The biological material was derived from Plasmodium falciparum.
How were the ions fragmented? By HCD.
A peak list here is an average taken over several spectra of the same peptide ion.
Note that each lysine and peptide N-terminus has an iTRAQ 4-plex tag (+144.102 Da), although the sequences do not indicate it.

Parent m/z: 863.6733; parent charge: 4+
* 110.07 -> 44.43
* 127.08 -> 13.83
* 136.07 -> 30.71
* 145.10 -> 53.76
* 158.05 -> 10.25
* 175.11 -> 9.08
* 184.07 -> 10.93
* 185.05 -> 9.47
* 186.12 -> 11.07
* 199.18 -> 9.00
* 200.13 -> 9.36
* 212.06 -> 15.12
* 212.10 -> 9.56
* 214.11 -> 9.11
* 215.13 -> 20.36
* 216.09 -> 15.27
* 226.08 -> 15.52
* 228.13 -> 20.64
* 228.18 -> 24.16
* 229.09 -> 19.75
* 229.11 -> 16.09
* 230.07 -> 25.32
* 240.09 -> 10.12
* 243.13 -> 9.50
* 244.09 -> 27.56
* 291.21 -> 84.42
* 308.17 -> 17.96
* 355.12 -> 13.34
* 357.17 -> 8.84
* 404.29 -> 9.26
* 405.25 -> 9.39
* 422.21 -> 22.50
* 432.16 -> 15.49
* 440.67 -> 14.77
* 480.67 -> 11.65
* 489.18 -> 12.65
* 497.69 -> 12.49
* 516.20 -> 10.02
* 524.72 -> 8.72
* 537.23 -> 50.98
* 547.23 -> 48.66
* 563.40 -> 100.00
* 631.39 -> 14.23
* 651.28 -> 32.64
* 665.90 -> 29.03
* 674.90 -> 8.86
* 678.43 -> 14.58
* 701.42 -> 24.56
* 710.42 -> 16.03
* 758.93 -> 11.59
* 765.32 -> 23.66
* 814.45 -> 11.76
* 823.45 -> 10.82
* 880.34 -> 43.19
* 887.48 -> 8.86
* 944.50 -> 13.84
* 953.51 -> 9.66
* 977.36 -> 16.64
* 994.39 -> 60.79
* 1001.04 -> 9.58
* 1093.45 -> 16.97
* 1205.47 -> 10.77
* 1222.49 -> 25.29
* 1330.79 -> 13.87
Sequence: YNDNNDNVEILNEQDASS(ph)ELKDKK, probability 80%; alternatively YNDNNDNVEILNEQDAS(ph)SELKDKK, probability 20%
Annotated peaks under the best match:
* 291.21 = y1
* 563.40 = y2
* 678.43 = y3
* 308.17 = b1
* 422.21 = b2
* 537.23 = b3
* 651.28 = b4
* 765.32 = b5
* 880.34 = b6
* 994.39 = b7
* 1093.45 = b8
* 1222.49 = b9
* 631.39 = y7-H3PO4++
* 674.90 = y8-H3PO4++
* 710.42 = y9-H3PO4++
* 953.51 = y13-H3PO4++
* 977.36 = b7-NH3
* 1205.47 = b9-NH3
* 186.12 = int(NV-CO)
* 200.13 = int(LN-CO)
* 214.11 = int(NV)
* 215.13 = int(EI-CO)
* 216.09 = int(NE-CO)
* 226.08 = int(NE-H2O)
* 228.13 = int(LN)
* 229.09 = int(NN)
* 229.11 = int(VE)
* 230.07 = int(ND)
* 243.13 = int(EI)
* 244.09 = int(NE)
* 357.17 = int(LNE)
* 136.07 = imm(Y)
* 145.10 = cleaved tag